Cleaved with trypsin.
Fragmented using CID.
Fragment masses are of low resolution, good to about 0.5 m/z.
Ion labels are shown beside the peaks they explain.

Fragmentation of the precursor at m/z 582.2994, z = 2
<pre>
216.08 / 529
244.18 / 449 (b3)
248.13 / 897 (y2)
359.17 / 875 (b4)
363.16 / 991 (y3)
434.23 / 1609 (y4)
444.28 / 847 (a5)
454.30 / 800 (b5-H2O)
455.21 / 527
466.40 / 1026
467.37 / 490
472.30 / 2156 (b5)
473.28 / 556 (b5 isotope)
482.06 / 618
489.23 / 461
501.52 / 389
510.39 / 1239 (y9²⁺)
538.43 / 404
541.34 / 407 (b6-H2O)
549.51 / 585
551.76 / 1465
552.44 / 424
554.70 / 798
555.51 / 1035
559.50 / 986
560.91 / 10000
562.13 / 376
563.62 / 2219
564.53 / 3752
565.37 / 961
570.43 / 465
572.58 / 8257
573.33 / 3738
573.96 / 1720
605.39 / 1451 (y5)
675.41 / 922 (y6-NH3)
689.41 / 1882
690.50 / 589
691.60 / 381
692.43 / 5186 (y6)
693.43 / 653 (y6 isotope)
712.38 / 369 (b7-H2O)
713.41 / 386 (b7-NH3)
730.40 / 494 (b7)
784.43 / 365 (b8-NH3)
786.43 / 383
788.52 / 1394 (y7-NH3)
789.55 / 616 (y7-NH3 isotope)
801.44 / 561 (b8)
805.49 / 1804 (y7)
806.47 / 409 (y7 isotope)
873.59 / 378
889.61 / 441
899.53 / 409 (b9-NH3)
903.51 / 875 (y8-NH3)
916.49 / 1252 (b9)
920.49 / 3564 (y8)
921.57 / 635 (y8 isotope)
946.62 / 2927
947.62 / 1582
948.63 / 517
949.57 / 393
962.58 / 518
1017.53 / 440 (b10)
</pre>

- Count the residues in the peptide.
  Its length is 11 residues.

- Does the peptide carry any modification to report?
  Yes, the peptide carries carbamylation on K7.

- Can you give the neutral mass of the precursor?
  A neutral mass of 1162.584 Da follows from (m/z − 1.00728) × 2.

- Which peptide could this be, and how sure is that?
  SGVDLSK(carb)ADTK (0.90)

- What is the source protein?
  Oxaloacetate decarboxylase, alpha subunit (SAMN02745229_02299, A0A1M5ZJA4, Butyrivibrio fibrisolvens), residues 454 to 464.

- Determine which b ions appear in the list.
  b3, b4, b5, b7, b8, b9 and b10.

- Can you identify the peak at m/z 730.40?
  m/z 730.40: b7, the first 7 residues (SGVDLSK), charge 1+.

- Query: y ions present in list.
  y2, y3, y4, y5, y6, y7, y8 and y9.